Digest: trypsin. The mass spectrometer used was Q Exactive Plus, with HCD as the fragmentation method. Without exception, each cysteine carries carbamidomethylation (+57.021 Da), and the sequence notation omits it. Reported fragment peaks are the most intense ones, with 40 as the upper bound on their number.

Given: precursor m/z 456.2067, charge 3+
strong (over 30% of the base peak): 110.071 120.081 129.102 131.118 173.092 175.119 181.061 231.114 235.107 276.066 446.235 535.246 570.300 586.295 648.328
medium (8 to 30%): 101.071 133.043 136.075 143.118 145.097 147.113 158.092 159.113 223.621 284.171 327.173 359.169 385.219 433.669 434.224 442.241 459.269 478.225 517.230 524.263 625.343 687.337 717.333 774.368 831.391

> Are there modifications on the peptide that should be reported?
No, there is none to report.

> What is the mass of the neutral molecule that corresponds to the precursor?
1365.598 Da, the result of (m/z minus 1.00728) times 3.

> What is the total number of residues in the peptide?
Its length is 12 residues.

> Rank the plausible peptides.
LCDFGSTSTNHK (confidence 0.99)

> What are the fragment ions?
| m/z | ion |
|---|---|
| 110.071 | Imm-H |
| 120.081 | Imm-F |
| 129.102 | y1-H2O |
| 133.043 | Imm-C(cam) |
| 147.113 | y1 |
| 284.171 | y2 |
| 586.295 | y5 |
| 687.337 | y6 |
| 774.368 | y7 |
| 831.391 | y8 |